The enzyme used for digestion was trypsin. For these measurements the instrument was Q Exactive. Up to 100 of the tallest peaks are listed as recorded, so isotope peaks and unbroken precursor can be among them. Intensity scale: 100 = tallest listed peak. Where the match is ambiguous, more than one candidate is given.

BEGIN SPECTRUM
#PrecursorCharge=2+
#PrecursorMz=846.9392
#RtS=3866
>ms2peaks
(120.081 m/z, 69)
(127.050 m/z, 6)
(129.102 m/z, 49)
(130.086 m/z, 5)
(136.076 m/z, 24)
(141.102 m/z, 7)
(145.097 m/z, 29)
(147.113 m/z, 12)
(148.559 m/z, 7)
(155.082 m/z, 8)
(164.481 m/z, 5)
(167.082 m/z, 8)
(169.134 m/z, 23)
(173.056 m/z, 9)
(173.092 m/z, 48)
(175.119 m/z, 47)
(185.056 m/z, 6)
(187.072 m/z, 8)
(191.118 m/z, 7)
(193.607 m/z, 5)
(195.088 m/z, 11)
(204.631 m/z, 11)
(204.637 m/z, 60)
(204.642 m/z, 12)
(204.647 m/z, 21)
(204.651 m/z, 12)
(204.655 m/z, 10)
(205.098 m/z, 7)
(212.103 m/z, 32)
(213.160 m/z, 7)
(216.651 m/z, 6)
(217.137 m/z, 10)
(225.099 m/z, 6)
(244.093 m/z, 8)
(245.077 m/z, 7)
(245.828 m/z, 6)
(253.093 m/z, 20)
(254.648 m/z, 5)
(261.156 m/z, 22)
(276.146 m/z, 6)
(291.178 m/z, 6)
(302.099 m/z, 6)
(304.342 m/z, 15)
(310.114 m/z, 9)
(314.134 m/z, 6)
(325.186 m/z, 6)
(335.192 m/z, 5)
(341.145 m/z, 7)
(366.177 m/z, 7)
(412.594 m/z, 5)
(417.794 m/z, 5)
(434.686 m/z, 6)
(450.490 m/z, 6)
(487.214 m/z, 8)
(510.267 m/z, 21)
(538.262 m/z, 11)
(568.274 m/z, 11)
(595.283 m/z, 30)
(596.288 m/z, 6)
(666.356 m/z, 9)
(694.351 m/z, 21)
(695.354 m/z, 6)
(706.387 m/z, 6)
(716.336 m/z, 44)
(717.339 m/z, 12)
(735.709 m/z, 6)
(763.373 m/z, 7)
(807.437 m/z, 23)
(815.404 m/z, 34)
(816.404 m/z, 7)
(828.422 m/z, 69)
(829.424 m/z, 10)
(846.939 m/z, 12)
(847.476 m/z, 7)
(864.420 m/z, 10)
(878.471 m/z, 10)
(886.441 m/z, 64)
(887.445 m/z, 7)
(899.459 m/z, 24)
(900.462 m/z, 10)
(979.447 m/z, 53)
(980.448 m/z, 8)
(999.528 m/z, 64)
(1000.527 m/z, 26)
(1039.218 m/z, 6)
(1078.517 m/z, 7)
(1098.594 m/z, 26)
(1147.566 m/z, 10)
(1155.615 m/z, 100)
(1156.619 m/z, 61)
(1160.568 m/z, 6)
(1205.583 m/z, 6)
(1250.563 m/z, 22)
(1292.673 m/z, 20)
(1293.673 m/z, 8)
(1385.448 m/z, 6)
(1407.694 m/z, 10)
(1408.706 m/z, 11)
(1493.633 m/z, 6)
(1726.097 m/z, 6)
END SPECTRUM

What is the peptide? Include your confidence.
{"TALDHGVLAVGYGTYR": 0.99}

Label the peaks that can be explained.
136.076 [imm. Y], 145.097 [a2], 155.082 [b2-18], 173.092 [b2], 175.119 [y1], 310.114 [int. DHG], 366.177 [int. LDH], 510.267 [a5], 538.262 [b5], 595.283 [b6], 596.288 [b6 isotope], 666.356 [a7], 694.351 [b7], 695.354 [b7 isotope], 716.336 [y6], 717.339 [y6 isotope], 807.437 [b8], 815.404 [y7], 816.404 [y7 isotope], 846.939 [precursor^2+], 878.471 [b9], 886.441 [y8], 887.445 [y8 isotope], 999.528 [y9], 1000.527 [y9 isotope], 1098.594 [y10], 1155.615 [y11], 1156.619 [y11 isotope], 1292.673 [y12], 1293.673 [y12 isotope], 1407.694 [y13], 1408.706 [y13 isotope]